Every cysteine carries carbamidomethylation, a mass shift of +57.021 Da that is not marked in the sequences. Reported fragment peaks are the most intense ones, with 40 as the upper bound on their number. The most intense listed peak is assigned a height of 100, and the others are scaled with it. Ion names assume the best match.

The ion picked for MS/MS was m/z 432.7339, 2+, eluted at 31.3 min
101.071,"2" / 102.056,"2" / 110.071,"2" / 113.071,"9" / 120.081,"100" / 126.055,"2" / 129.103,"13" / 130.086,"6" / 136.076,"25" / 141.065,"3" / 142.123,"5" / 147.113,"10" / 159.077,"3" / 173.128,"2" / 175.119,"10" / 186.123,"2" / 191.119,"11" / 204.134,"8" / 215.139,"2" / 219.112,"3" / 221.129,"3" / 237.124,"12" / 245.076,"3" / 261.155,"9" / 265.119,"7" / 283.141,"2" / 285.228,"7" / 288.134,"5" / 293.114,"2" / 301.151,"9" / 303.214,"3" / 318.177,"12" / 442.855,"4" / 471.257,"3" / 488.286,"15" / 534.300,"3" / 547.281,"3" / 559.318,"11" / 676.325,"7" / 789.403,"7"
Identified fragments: y1 147.113 | y2 204.134 | y3 318.177 | y5 488.286 | y6 559.318 | b2 159.077 | y1-H2O 129.103 | y1-NH3 130.086 | y2-H2O 186.123 | y3-NH3 301.151 | y5-NH3 471.257 | b2-H2O 141.065 | b3-H2O 288.134 | internal FA-CO 191.119 | internal FA 219.112 | F immonium 120.081
Likeliest peptide: GTFAGLNGK (secure)
Monoisotopic mass: 863.4501 Da
Protein match: Lipoprotein (HMPREF9195_00249, A0AA87NRG9)

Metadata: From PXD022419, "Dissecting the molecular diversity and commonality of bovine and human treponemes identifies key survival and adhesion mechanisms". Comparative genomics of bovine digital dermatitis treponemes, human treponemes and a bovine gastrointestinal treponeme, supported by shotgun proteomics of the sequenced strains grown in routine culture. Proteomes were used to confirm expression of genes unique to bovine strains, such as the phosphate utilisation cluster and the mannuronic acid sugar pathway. Conditions of this sample: material: cell pellet. Peptides were generated by digestion with trypsin. For these measurements the instrument was Q Exactive.